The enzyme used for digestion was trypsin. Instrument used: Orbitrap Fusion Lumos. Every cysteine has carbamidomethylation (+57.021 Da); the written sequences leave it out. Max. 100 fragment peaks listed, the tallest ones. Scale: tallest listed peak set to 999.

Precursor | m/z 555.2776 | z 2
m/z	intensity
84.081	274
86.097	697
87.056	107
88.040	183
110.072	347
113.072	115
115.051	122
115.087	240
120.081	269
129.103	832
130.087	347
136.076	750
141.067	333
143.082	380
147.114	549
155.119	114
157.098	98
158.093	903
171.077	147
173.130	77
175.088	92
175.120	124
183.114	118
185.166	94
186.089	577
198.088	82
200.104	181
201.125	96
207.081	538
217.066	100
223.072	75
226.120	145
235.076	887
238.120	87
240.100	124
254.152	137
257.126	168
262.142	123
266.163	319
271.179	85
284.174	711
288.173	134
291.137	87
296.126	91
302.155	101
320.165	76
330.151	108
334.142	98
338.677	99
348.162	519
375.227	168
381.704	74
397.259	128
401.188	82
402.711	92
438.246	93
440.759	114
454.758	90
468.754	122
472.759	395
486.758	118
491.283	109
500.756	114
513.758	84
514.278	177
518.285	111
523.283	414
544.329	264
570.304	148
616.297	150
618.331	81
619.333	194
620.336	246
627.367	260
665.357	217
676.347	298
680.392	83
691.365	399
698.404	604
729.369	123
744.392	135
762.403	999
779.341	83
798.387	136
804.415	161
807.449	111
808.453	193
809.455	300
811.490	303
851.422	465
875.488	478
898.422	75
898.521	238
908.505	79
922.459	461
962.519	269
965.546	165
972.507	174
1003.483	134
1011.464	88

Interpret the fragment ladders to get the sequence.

For precursor m/z 555.2776 and charge 2+: neutral mass 1108.541 Da.

The y series goes from the C-terminus, and its starting value is water plus a proton (19.018):
y1 147.114: +128.096 = K
y2 284.174: +137.060 = H
y3 397.259: +113.085 = L/I
y4 544.329: +147.070 = F
y5 691.365: +147.036 = M(+15.99)
y6 762.403: +71.038 = A
y7 875.488: +113.085 = L/I
y8 962.519: +87.031 = S
MH+ minus the last y ion: 147.03 = M(+15.99)

b ladder, read from the N-terminal end, beginning with a proton (1.007):
b2 235.076: +234.069 = perhaps M(+15.99) + S (order unknown)
b3 348.162: +113.086 = L/I

It matches M[Oxidation]SLAM[Oxidation]FLHK, which is 1108.541 Da by calculation. The steps do not tell L from I, so the letters chosen there are not shown by the ladders.

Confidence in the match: 95%
Fragment matches: 84.081 immonium K-NH3, 86.097 immonium L/I, 110.072 immonium H, 120.081 immonium F, 129.103 y1-H2O, 130.087 y1-NH3, 147.114 y1, 171.077 b2-CH4SO, 207.081 a2, 217.066 b2-H2O, 235.076 b2, 266.163 y2-H2O, 284.174 y2, 320.165 a3, 330.151 b3-H2O, 348.162 b3, 381.704 y6²⁺, 397.259 y3, 401.188 b4-H2O, 438.246 y7²⁺, 472.759 y8-H2O²⁺, 523.283 precursor-CH4SO²⁺, 544.329 y4, 627.367 y5-CH4SO, 691.365 y5, 698.404 y6-CH4SO, 762.403 y6, 811.490 y7-CH4SO, 875.488 y7, 898.521 y8-CH4SO, 962.519 y8